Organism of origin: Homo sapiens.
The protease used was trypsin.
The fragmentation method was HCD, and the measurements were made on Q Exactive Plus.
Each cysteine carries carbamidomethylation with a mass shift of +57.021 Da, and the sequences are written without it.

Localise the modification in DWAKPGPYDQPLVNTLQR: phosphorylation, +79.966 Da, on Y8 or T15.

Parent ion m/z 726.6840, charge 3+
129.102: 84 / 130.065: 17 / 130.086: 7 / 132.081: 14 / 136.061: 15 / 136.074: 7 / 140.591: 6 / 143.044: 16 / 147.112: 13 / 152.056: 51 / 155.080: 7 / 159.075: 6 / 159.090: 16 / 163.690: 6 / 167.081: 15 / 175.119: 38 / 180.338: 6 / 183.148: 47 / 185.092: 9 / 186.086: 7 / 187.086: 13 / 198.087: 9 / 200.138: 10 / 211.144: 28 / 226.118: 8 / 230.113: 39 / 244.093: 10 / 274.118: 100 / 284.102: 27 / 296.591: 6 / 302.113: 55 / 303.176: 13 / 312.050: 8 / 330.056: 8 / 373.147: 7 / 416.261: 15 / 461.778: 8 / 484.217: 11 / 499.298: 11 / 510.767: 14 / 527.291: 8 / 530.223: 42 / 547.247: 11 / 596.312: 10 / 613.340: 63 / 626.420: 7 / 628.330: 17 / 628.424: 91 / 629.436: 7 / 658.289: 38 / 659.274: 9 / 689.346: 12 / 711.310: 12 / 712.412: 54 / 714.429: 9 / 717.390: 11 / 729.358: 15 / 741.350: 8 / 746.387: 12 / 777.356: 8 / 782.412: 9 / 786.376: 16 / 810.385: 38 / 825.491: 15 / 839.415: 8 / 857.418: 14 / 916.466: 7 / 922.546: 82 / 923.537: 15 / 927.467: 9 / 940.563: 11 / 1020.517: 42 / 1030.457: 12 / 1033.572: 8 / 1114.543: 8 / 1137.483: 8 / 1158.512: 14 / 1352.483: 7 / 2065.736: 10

The modification is on T15: DWAKPGPYDQPLVNT[+79.9663]LQR. Modification at T15 explains y6 at 810.385, y8 at 1020.517 and b10 at 1158.512; modification at Y8 does not.

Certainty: 0.99
Peaks accounted for: Imm-Y 136.074, internal PG 155.080, Imm-W 159.090, y1 175.119, internal PL-CO 183.148, internal AK 200.138, internal PL 211.144, internal QP 226.118, internal DQ 244.093, a2 274.118, b2-H2O 284.102, b2 302.113, y2 303.176, b3 373.147, y3 416.261, y8-H3PO4^2 461.778, b4-NH3 484.217, y4-H3PO4 499.298, y8^2 510.767, internal PGPYD 530.223, y5-H3PO4 613.340, y5 711.310, y6-H3PO4 712.412, y6 810.385, y7-H3PO4 825.491, y14^2 839.415, y8-H3PO4 922.546, y8 1020.517, b9 1030.457, b10 1158.512